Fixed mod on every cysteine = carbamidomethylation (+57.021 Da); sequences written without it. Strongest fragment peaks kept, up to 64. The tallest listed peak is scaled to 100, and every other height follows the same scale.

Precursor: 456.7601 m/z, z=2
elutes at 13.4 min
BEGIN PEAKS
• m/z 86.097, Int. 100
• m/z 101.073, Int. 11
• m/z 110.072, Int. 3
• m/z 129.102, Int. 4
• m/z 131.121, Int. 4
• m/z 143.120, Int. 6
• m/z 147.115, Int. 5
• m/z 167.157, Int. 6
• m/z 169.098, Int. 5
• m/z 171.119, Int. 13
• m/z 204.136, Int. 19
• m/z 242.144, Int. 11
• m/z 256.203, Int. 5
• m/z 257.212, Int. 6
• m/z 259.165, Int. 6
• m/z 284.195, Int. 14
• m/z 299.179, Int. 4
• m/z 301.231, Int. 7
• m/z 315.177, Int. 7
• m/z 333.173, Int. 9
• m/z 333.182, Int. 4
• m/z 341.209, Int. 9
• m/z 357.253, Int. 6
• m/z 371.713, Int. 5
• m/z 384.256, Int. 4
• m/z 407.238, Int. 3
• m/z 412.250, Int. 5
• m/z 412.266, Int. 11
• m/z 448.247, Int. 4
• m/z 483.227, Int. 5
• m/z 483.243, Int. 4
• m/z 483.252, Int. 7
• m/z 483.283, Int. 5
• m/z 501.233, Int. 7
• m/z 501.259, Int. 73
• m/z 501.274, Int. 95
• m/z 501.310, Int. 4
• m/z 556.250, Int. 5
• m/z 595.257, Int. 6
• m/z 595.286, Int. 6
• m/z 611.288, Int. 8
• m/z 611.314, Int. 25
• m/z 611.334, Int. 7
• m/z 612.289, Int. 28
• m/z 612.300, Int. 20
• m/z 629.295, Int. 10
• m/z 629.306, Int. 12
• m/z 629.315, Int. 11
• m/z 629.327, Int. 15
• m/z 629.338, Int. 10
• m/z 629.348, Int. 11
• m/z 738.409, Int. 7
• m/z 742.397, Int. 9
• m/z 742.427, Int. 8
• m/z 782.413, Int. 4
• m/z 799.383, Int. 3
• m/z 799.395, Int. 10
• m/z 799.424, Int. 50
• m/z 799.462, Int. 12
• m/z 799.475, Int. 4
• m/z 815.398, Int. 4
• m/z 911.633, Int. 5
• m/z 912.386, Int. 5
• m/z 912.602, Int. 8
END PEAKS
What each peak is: L/I immonium = 86.097; y1-H2O = 129.102; a2 = 143.120; y1 = 147.115; internal PA = 169.098; y2 = 204.136; a3 = 256.203; b3 = 284.195; y3 = 333.173; y7++ = 371.713; b4 = 412.250; precursor-NH3++ = 448.247; y5-H2O = 483.252; y5 = 501.274; y6-H2O = 611.314; y6-NH3 = 612.300; y6 = 629.327; y7 = 742.397; y8-NH3 = 782.413; y8 = 799.424
Possible identities:
* LGIQPAEGK, 0.99
Precursor mass error: -2.2 ppm
Share of listed intensity explained: 51%

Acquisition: The origin of the sample is Streptomyces globisporus. Sample details: material: mycelium; setting: rhizosphere isolate of wild medicinal plants; medium: ISP-4 broth; time: 3 days growth; extract: intracellular proteins, tryptic digest. The proteins were cleaved with trypsin. Instrument used: TripleTOF 5600.